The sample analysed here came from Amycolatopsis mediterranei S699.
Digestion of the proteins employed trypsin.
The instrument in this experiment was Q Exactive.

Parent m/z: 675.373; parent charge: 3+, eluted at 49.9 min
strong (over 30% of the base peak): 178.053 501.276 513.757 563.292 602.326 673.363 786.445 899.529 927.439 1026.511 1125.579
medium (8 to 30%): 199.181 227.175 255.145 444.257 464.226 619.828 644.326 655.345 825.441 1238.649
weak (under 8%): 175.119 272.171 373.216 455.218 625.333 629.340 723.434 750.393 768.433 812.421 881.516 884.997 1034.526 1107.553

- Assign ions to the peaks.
  175.12 = y1 +R | 272.17 = y2 +P | 373.22 = y3 +T | 444.26 = y4 +A | 501.28 = y5 +G | 602.33 = y6 +T | 673.36 = y7 +A | 786.45 = y8 +I | 899.53 = y9 +L | 644.33 = b6 | 812.42 = b8 +PA | 927.44 = b9 +D | 464.23 = b9(2+) | 1026.51 = b10 +V | 513.76 = b10(2+) | 1125.58 = b11 +V | 563.29 = b11(2+) | 1238.65 = b12 +L | 619.83 = b12(2+) | 255.15 = y2-NH3 | 655.35 = y7-H2O | 768.43 = y8-H2O | 881.52 = y9-H2O | 455.22 = b9-H2O(2+) | 1107.55 = b11-H2O | 199.18 = internal LI-CO | 227.18 = internal LI

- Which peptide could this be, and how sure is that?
  * DGTEKLPADVVLIATGATPR, confident, 99%

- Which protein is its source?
  Flavoprotein disulfide reductase (RAM_04690, A0A9R0NRT4), residues 133 to 152.

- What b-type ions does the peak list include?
  b6, b8, b9, b10, b11 and b12.

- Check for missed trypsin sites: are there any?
  missed=1; after K5.